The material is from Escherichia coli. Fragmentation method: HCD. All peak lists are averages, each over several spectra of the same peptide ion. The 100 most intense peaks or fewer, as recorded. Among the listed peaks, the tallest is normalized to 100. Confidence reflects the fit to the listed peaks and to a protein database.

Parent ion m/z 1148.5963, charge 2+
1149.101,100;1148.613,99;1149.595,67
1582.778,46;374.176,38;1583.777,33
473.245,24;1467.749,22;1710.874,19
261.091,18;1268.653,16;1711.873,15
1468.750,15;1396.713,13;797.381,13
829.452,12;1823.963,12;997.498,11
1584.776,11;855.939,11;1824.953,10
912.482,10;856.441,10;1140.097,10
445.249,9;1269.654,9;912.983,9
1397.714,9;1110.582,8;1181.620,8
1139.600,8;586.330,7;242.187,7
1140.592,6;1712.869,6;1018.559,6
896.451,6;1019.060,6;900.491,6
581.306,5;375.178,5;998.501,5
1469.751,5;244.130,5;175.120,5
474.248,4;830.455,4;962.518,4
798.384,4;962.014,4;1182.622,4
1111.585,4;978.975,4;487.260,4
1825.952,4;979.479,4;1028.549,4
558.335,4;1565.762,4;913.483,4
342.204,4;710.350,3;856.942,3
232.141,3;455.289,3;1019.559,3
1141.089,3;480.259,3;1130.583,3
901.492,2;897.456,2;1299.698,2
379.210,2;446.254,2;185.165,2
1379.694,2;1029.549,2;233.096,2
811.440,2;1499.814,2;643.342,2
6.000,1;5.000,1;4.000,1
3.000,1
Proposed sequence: MELVLKDAQSALTVSETTFGR (very high, 99%)
Mods: none | Formula: C99H166N26O34S | Taxon: Escherichia coli | Order not fixed by the main ion series: M1-E2
Ion assignments: 175.12 y1+; 232.14 y2+; 233.10 a2+; 242.19 int(LK); 244.13 int(KD); 261.09 b2+; 342.20 int(ELV); 374.18 b3+; 375.18 b3+ isotope; 379.21 y3+; 445.25 a4+; 446.25 a4+ isotope; 455.29 int(ELVL); 473.25 b4+; 474.25 b4+ isotope; 480.26 y4+; 558.34 a5+; 581.31 y5+; 586.33 b5+; 710.35 y6+; 797.38 y7+; 798.38 y7+ isotope; 811.44 b7-H2O+; 829.45 b7+; 830.46 b7+ isotope; 855.94 y16++; 856.44 y16++ isotope; 856.94 y16++ 2nd isotope; 896.45 y8+; 897.46 y8+ isotope; 900.49 b8+; 901.49 b8+ isotope; 912.48 y17++; 912.98 y17++ isotope; 913.48 y17++ 2nd isotope; 962.01 y18++; 962.52 y18++ isotope; 997.50 y9+; 998.50 y9+ isotope; 1018.56 y19++; 1019.06 y19++ isotope; 1019.56 y19++ 2nd isotope; 1028.55 b9+; 1029.55 b9+ isotope; 1110.58 y10+; 1111.59 y10+ isotope; 1139.60 precursor-H2O++; 1140.10 precursor-H2O++ isotope; 1140.59 precursor-H2O++ 2nd isotope; 1141.09 precursor-H2O++ 3rd isotope; 1148.61 precursor++; 1149.10 precursor++ isotope; 1149.60 precursor++ 2nd isotope; 1181.62 y11+; 1182.62 y11+ isotope; 1268.65 y12+; 1269.65 y12+ isotope; 1299.70 b12+; 1379.69 y13-NH3+; 1396.71 y13+; 1397.71 y13+ isotope; 1467.75 y14+; 1468.75 y14+ isotope; 1469.75 y14+ 2nd isotope; 1499.81 b14+; 1565.76 y15-NH3+; 1582.78 y15+; 1583.78 y15+ isotope; 1584.78 y15+ 2nd isotope; 1710.87 y16+; 1711.87 y16+ isotope; 1712.87 y16+ 2nd isotope; 1823.96 y17+; 1824.95 y17+ isotope; 1825.95 y17+ 2nd isotope